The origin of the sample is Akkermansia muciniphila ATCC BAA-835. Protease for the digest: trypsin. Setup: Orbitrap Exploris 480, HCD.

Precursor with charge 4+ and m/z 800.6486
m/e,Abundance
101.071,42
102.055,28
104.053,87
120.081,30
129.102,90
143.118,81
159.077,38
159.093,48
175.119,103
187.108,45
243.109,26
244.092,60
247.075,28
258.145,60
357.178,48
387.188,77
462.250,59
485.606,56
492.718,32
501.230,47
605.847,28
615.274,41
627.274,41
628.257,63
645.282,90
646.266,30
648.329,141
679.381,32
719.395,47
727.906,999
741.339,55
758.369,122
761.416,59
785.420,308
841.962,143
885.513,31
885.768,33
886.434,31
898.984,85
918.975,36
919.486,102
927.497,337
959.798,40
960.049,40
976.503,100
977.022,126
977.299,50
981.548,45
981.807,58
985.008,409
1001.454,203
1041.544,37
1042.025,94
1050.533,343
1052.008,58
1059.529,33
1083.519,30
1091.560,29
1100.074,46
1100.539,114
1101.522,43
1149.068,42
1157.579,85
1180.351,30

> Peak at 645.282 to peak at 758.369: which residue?
They sit 113.087 apart, and that matches leucine or isoleucine (L/I) (residue mass 113.084).

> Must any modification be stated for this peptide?
No reportable modification.

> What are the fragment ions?
y1	175.12
y10^2	605.85
y11^2	679.38
y12^2	727.91
y12^3	485.61
y13^2	785.42
y14^2	841.96
y15^2	898.98
y16^2	927.50
y17^2	985.01
y18^2	1050.53
y20^2	1157.58
b2	159.08
b3	258.15
b4	387.19
b7	645.28
b8	758.37
b9	886.43
b10	1001.45
y12-NH3^2	719.40
y16-NH3^2	918.98
y17-NH3^2	976.50
y18-NH3^2	1042.03
y20-NH3^2	1149.07
b7-H2O	627.27
b7-NH3	628.26
b8-NH3	741.34
QD internal	244.09
MD internal	247.08
IQD internal	357.18
immonium Q	101.07
immonium E	102.06
immonium M	104.05
immonium F	120.08

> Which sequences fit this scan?
TGVESGNIQDVMDGNLDPFIEAMLRGHKR - 0.99